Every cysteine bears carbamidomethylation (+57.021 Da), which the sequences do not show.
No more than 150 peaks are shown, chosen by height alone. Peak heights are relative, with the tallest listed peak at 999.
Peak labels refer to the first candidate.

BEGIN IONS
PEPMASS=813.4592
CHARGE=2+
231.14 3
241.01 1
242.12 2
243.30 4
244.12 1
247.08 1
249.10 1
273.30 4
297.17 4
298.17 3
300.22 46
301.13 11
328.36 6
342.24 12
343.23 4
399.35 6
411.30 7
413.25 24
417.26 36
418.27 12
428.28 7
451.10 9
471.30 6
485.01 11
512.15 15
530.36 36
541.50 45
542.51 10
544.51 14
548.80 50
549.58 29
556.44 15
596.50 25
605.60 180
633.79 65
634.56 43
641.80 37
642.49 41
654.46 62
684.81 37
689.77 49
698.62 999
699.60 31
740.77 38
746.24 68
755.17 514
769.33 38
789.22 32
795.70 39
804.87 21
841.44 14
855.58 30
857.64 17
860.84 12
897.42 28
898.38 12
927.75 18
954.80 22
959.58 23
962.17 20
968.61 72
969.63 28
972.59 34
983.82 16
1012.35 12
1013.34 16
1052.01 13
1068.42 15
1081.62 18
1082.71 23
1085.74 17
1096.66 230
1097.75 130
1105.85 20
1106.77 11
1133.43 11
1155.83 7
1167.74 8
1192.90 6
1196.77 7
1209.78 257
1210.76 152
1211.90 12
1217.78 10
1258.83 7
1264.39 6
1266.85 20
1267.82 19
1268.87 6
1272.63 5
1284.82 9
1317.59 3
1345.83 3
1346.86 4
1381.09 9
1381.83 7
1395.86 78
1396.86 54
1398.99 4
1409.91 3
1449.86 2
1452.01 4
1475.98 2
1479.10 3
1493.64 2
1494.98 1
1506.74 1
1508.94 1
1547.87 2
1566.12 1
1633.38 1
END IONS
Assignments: y4 (417.26), y5 (530.36), y9 (972.59), b5 (541.50), b6 (654.46), b7 (769.33), b8 (897.42), b9 (968.61), b10 (1096.66), b11 (1209.78), b11 2+ (605.60), b13 (1395.86), b13 2+ (698.62), b14 2+ (755.17), y4 iso1 (418.27), b5 iso1 (542.51), b8 iso1 (898.38), b9 iso1 (969.63), b10 iso1 (1097.75), b11 iso1 (1210.76), b13 iso1 (1396.86)
Candidate sequences:
1. DIIQALDKAQIGEIV, probability 99%
Mods: none
Molecular formula: C72H124N18O24
Monoisotopic mass: 1624.9036 Da
Precursor error: +0.2 ppm
Cleavages seen: 9 of 14
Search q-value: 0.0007
Neutral mass: 1624.904 Da

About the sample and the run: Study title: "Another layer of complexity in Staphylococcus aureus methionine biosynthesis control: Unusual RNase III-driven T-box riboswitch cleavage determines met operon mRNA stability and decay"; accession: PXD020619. The sample was sourced from Staphylococcus aureus subsp. aureus str. Newman. Sample details: strain: Newman; material: cells; medium: chemically defined medium without methionine; treatment: methionine addition after methionine deprivation; dose: 10 mM methionine. Proteins were digested with trypsin. Fragments were measured at unit resolution, so match them within 0.5 m/z.